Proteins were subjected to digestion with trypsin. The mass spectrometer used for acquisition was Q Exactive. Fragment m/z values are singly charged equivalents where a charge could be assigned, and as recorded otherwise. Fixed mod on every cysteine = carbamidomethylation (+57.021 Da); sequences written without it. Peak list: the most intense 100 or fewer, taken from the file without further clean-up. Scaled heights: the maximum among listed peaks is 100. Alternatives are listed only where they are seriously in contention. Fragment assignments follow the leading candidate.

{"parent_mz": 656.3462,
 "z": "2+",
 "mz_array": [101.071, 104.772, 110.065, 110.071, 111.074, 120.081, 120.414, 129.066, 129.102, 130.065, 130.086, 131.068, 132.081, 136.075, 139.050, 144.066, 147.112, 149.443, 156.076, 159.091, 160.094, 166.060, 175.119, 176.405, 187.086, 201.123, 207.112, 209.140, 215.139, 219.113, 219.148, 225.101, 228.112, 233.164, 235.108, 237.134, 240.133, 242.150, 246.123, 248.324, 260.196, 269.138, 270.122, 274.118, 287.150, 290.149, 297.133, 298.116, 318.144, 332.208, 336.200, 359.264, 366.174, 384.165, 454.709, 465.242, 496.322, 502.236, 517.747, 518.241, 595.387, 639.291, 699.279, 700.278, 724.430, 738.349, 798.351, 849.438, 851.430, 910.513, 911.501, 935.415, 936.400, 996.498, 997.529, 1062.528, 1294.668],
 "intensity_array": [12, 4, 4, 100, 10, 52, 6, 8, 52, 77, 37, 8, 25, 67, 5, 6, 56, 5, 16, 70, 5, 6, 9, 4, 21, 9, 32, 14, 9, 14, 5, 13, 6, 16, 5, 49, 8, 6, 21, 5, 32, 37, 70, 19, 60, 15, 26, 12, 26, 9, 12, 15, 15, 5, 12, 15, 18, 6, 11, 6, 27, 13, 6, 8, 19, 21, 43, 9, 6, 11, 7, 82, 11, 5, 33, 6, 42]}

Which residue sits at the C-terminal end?
Lysine, written K.

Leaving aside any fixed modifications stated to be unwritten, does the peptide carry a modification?
Negative.

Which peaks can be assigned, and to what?
101.071 (a1), 110.071 (immonium H), 111.074 (immonium H isotope), 129.102 (y1-H2O), 130.086 (y1-NH3), 147.112 (y1), 159.091 (immonium W), 160.094 (immonium W isotope), 209.140 (int VH-CO), 237.134 (int VH), 246.123 (int WS-CO), 260.196 (y2), 274.118 (int WS), 287.150 (a2), 297.133 (b2-H2O), 298.116 (b2-NH3), 336.200 (int VHV), 359.264 (y3), 366.174 (int EVH), 384.165 (b3-H2O), 465.242 (int EVHV), 496.322 (y4), 517.747 (b8-H2O++), 518.241 (b8-NH3++), 595.387 (y5), 699.279 (b5-H2O), 724.430 (y6), 798.351 (b6-H2O), 910.513 (y7), 935.415 (b7-H2O), 936.400 (b7-NH3)

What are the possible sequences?
QWSWEVHVIK
Assignment confidence: very strong

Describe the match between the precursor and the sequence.
A theoretical m/z of 656.3459 puts the error at +0.5 ppm.

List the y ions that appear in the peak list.
y1, y2, y3, y4, y5, y6 and y7.

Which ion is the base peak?
Ion: immonium H. m/z: 110.071. Corresponds to the immonium ion of histidine.